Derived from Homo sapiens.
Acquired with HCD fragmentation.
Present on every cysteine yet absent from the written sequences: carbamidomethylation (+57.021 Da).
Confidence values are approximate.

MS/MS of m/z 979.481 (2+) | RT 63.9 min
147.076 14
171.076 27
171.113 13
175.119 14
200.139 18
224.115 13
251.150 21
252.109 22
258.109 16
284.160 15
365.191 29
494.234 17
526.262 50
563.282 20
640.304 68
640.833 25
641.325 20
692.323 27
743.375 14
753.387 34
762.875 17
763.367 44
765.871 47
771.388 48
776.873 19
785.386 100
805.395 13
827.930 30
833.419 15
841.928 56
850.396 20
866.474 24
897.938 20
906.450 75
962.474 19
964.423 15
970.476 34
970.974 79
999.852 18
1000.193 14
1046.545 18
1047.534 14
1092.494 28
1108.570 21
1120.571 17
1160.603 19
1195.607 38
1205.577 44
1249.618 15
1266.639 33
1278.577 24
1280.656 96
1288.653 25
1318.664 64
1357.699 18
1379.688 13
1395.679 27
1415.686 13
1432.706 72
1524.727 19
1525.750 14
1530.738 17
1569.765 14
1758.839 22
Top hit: KASFEEASNQLINHIEQ
Match confidence: very high, 99%
Close rivals: none in contention
Mods: none
Formula: C84H132N24O30
Calculated monoisotopic mass: 1956.9541 Da
Backbone bonds with an ion: 13 of 16
Precursor neutral mass: 1956.947 Da
Marked peaks:
  147.08 y1+
  526.26 y4+
  640.30 y5+
  753.39 y6+
  866.47 y7+
  1108.57 y9+
  1195.61 y10+
  1266.64 y11+
  1395.68 y12+
  1524.73 y13+
  1758.84 y15+
  200.14 b2+
  563.28 b5+
  692.32 b6+
  763.37 b7+
  850.40 b8+
  1092.49 b10+
  1205.58 b11+
  1318.66 b12+
  1432.71 b13+
  1569.77 b14+
  785.39 b14++
  841.93 b15++
  906.45 b16++
  258.11 y2-H2O+
  1249.62 y11-NH3+
  1415.69 b13-NH3+
  776.87 b14-NH3++
  833.42 b15-NH3++
  897.94 b16-NH3++
  970.48 prec-H2O++
  970.97 prec-NH3++
  224.12 int. NH-CO
  251.15 int. HI
  252.11 int. NH
  365.19 int. INH
  494.23 int. NHIE